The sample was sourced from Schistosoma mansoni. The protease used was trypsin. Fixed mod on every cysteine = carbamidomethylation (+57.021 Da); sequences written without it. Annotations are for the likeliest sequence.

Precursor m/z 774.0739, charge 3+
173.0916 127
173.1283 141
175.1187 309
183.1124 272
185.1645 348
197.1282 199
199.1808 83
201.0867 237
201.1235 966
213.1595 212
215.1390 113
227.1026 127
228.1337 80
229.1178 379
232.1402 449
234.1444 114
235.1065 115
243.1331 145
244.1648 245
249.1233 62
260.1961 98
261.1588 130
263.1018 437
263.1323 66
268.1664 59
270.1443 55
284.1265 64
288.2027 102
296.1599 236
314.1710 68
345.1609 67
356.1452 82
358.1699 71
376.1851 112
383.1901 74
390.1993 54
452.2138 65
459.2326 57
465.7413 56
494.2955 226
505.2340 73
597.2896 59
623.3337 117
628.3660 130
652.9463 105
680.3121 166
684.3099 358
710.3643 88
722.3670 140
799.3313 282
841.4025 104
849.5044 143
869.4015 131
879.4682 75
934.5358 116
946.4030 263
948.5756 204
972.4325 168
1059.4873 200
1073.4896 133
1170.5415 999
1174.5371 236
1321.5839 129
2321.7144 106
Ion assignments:
y9 1170.5415
a2 185.1645
y1 175.1187
b2 213.1595
y8 1073.4896
y6 841.4025
y2 288.2027
y5 710.3643
int(PEE) 356.1452
int(LGP) 268.1664
Likeliest peptide: IVLGPEELTVVPTMMYCVIR
Match confidence: probable
Molecular formula: C104H174N24O29S3; Error: -1.8 ppm; Intensity explained: 21%; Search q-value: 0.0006